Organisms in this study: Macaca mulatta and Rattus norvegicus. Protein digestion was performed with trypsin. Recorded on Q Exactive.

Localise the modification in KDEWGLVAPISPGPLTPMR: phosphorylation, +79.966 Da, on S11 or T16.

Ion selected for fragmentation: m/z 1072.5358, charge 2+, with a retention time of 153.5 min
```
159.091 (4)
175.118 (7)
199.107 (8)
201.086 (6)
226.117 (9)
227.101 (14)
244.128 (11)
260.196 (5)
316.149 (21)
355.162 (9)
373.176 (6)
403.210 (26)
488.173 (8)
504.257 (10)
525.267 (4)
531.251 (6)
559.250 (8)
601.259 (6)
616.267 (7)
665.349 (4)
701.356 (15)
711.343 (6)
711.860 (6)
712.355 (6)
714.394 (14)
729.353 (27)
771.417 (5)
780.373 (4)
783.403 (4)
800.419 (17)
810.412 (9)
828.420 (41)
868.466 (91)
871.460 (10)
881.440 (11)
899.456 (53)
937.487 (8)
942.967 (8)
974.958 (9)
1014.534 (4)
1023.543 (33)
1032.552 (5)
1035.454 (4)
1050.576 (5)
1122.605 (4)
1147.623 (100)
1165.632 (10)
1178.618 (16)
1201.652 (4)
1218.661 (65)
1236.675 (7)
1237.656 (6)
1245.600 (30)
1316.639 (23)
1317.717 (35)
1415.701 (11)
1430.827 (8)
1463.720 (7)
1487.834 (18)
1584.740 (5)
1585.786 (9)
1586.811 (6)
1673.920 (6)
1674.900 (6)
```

Checked against y4 at 504.257, y6 at 714.394 and y8 at 868.466: S11 fits, no fit for T16. The modified site is S11, giving KDEWGLVAPIS[+79.9663]PGPLTPMR.

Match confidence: 99%
Fragment annotation: 159.091 imm(W); 175.118 y1; 199.107 int TP; 226.117 b2-18; 227.101 b2-17; 244.128 b2; 355.162 b3-18; 403.210 y3; 488.173 int DEWG; 504.257 y4; 531.251 a4; 559.250 b4; 616.267 b5; 701.356 a6; 711.343 b6-18; 714.394 y6; 729.353 b6; 771.417 y7; 810.412 b7-18; 828.420 b7; 868.466 y8; 871.460 a8; 881.440 b8-18; 899.456 b8; 937.487 y9-98; 1023.543 precursor-98^2+; 1035.454 y9; 1050.576 y10-98; 1147.623 y11-98; 1178.618 b11-98; 1218.661 y12-98; 1245.600 y11; 1316.639 y12; 1317.717 y13-98; 1415.701 y13; 1487.834 y15-98; 1673.920 y16-98